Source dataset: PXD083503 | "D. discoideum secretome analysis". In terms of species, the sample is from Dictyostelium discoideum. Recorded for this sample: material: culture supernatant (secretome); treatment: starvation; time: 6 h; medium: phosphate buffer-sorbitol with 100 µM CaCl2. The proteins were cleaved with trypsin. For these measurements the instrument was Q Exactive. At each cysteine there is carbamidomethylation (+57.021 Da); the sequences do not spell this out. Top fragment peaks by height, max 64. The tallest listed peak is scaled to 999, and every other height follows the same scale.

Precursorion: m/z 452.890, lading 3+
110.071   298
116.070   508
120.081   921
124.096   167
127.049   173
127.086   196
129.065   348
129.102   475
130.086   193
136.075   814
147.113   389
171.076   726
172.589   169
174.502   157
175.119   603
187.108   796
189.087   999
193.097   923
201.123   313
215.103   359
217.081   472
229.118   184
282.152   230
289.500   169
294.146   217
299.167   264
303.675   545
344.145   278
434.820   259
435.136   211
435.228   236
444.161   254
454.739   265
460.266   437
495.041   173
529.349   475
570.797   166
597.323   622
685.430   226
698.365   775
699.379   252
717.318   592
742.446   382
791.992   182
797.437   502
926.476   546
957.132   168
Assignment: TDDVEVTHWVR, secure
Modifications: none; Chemical formula: C59H89N17O20; Precursor neutral mass: 1355.648 Da
Annotation: 110.071 is imm(H); 175.119 is y1; 189.087 is a2; 217.081 is b2; 299.167 is y4²⁺; 344.145 is internal DVE; 454.739 is y7-H2O²⁺; 460.266 is y3; 570.797 is y9²⁺; 597.323 is y4; 698.365 is y5; 797.437 is y6; 926.476 is y7